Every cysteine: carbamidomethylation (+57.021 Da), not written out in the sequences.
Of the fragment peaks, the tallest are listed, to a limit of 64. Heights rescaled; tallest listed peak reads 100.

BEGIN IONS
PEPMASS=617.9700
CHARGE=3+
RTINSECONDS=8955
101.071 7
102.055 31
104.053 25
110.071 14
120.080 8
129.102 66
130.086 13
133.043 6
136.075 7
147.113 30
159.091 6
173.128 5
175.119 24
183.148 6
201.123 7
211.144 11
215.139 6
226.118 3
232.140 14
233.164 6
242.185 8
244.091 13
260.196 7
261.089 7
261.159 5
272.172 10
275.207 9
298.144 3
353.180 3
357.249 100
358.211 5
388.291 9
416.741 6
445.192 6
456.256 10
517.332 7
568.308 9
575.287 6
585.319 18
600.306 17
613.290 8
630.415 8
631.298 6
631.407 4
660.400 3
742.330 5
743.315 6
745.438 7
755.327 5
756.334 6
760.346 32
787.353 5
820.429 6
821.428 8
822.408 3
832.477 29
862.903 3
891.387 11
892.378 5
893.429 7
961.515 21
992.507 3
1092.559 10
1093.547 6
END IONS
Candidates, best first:
* KNAESTEMESDLELKK, 0.99
Mods: none; Chemical formula: C76H130N20O31S; Calculated mass: 1850.8932 Da; Intensity explained: 46%; Bonds covered: 10 of 15; Organism: Homo sapiens; Observed mass: 1850.888 Da; Order not shown by the fragments: K1-T6
Peaks accounted for: {"y1-H2O": 129.102, "b7": 760.346, "imm. E": 102.055, "y1": 147.113, "y7": 832.477, "imm. M": 104.053, "y8": 961.515, "y1-NH3": 130.086, "b8": 891.387, "y9": 1092.559, "y3": 388.291, "y2": 275.207, "y5": 630.415, "b6-H2O": 613.290, "y6": 745.438, "y4": 517.332, "b6": 631.298, "b7-NH3": 743.315, "y7(2+)": 416.741, "int ESDL": 445.192, "b7-H2O": 742.330, "b2-NH3": 226.118}

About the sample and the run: organism=Homo sapiens. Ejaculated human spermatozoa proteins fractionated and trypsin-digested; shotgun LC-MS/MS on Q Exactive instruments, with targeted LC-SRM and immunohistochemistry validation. Proteins were cut into peptides with trypsin. Peptides were fragmented with HCD.